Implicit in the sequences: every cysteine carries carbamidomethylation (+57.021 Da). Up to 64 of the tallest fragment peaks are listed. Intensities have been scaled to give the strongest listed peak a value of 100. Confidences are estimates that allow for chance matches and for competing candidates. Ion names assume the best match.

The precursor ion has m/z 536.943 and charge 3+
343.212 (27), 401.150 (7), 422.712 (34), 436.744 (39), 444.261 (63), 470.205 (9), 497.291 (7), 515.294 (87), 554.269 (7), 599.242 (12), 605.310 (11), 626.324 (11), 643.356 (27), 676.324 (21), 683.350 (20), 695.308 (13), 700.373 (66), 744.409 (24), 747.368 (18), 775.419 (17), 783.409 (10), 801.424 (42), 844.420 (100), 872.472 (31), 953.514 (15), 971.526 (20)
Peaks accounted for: y3 = 343.212; y4 = 444.261; y5 = 515.294; y6 = 643.356; y7 = 700.373; y8 = 801.424; y10 = 971.526; b6 = 695.308; y5-H2O = 497.291; y6-NH3 = 626.324; y7-NH3 = 683.350; y8-H2O = 783.409; y10-H2O = 953.514
Interpretation: YLETMGLTGQATAPR
Confidence: 0.99
Also possible: none in contention
Theoretical neutral mass: 1607.7977 Da | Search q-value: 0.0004 | Precursor neutral mass: 1607.807 Da | Residues the ladder does not order: Y1-M5, A13-R15

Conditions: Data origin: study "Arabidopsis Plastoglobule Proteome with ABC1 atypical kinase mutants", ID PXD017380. The specimen is from Arabidopsis thaliana. The study asks how loss of ABC1 atypical kinases changes the protein composition of chloroplast plastoglobules and thylakoids in Arabidopsis. Wild type and null mutants abc1k1, abc1k3 and abc1k6 were grown on soil, and plastoglobule and thylakoid proteins were separated on two gels (biological replicates). Each lane was cut into gel slices and analysed by label-free LC-MS/MS. The proteins underwent trypsin digestion. The instrument was Q Exactive.